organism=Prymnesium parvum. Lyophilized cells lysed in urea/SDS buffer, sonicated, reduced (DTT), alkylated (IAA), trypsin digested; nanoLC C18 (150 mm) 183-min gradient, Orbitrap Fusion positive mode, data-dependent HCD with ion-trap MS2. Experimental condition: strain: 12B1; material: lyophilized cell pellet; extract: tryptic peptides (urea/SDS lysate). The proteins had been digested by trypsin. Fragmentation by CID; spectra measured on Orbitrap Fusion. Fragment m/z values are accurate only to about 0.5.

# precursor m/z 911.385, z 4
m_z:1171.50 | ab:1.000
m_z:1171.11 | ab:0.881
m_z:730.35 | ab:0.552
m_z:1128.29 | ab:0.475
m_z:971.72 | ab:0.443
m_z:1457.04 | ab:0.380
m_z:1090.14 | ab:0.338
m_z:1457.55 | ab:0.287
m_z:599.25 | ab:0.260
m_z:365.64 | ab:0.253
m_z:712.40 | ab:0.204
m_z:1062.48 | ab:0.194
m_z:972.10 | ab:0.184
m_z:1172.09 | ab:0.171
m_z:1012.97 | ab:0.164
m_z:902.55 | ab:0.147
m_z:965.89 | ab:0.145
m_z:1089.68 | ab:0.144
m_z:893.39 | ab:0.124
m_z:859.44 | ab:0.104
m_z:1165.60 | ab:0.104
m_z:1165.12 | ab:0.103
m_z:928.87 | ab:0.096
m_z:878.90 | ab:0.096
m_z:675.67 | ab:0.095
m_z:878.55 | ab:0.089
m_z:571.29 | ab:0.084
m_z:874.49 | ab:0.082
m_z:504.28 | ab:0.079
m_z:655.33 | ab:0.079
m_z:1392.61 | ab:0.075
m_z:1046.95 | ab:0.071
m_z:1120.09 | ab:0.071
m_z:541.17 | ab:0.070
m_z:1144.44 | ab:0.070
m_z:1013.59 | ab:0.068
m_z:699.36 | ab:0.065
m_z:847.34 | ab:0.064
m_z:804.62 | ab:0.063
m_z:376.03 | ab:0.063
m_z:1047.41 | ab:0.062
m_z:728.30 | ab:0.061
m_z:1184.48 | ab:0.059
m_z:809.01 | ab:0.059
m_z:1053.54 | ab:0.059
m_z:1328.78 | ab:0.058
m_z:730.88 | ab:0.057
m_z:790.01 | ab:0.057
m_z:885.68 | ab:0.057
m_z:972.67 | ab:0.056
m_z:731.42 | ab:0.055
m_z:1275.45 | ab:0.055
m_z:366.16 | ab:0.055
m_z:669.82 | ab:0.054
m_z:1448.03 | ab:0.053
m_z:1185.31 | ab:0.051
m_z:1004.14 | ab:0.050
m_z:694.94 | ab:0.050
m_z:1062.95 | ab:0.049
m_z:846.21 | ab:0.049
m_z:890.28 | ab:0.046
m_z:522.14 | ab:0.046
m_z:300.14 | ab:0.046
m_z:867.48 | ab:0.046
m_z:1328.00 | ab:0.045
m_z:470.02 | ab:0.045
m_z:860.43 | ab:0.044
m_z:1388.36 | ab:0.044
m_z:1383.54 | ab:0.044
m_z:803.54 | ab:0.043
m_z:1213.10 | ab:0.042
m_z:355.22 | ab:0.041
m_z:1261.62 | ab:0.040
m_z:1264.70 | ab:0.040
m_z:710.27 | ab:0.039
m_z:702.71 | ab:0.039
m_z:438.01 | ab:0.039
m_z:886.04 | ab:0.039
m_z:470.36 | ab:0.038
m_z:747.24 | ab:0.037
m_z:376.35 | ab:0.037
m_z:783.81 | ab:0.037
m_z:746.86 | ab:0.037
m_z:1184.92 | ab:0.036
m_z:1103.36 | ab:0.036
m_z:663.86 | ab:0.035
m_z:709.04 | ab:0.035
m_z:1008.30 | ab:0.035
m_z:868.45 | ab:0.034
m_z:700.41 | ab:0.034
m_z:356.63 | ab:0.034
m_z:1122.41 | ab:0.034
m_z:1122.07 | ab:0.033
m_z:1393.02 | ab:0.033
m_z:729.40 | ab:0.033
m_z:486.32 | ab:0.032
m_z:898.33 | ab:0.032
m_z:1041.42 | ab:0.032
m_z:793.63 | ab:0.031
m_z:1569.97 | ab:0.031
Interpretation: EEWDKLNKPADEPAGDNDVDEGDDEEPEKDEL (high, 99%)
PTMs: none; Formula: C151H224N38O67; Calculated mass: 3641.5289 Da; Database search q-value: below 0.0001; Protein match: Calreticulin (AB1Y20_008697, A0AB34IS83); Residues: 360-391; Order not shown by the fragments: E1-D16, N17-D18, P27-E28
Identified fragments: [(376.03, "y3"), (504.28, "y4"), (730.35, "y6"), (365.64, "y6++"), (859.44, "y7"), (1103.36, "y9"), (1275.45, "y11"), (599.25, "b16+++"), (1012.97, "b18++"), (675.67, "b18+++"), (1062.48, "b19++"), (1120.09, "b20++"), (1184.48, "b21++"), (1213.10, "b22++"), (1328.00, "b24++"), (1392.61, "b25++"), (928.87, "b25+++"), (1457.04, "b26++"), (971.72, "b26+++"), (1090.14, "b29+++"), (1128.29, "b30+++"), (1171.50, "b31+++"), (712.40, "y6-H2O"), (860.43, "y7 iso1")]